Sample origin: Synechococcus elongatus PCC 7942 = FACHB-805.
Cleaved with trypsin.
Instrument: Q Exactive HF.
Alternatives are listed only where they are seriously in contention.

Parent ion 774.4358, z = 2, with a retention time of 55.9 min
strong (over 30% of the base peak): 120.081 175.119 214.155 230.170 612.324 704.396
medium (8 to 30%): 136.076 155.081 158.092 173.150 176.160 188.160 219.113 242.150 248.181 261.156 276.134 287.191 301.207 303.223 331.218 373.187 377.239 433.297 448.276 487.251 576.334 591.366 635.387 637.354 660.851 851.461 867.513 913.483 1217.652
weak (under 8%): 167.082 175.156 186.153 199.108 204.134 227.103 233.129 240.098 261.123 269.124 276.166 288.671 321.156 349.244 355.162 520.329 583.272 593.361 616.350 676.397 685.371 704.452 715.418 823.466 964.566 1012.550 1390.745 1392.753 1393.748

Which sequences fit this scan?
(tmt)-TPEQLDVVVYR (prob. 99%)

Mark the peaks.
{"whole tag": 230.170, "y(1)": 175.119, "y(5)": 635.387, "y(10)": 1217.652, "b(1)": 331.218, "a(1)": 303.223, "b(6)": 913.483, "imm. Y": 136.076, "y(1)-NH3": 158.092, "int(PEQ)": 355.162, "int(PEQLD)": 583.272, "b(7)": 1012.550, "y(2)-NH3": 321.156, "b(4)": 685.371}

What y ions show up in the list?
y1, y5 and y10.

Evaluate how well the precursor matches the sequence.
A theoretical m/z of 774.4352 puts the error at +0.8 ppm.

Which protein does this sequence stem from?
Isocitrate dehydrogenase [NADP] (Synpcc7942_1719, Q31MH0), residues 143 to 153 (shared; other genes: 1).

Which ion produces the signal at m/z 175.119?
Ion: y(1). m/z: 175.119. Corresponds to the last residue (R), charge 1+.